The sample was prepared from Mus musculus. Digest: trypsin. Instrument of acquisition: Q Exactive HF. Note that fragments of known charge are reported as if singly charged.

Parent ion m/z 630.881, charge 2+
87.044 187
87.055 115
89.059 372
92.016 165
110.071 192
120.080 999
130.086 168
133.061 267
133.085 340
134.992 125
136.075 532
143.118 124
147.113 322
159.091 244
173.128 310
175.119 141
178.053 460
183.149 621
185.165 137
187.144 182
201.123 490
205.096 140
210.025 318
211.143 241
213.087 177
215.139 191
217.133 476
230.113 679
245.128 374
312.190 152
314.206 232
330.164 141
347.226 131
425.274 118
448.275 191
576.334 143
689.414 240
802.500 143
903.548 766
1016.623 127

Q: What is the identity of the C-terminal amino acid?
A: The residue is lysine (K).

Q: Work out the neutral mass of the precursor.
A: 1259.747 Da, calculated as (m/z − 1.00728) × 2.

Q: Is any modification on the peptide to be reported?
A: No.

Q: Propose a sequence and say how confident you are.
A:
1. FPITLLQTSIK | 0.99

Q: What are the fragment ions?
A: 120.080: imm. F, 903.548: y8, 217.133: a2, 245.128: b2, 147.113: y1, 689.414: y6, 448.275: y4, 130.086: y1-NH3, 312.190: internal PIT, 576.334: y5, 802.500: y7, 347.226: y3, 1016.623: y9, 425.274: internal PITL

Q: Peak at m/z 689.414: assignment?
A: Ion: y6. m/z: 689.414. Corresponds to the last 6 residues (LQTSIK), charge 1+.

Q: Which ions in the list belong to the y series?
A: y1, y3, y4, y5, y6, y7, y8 and y9.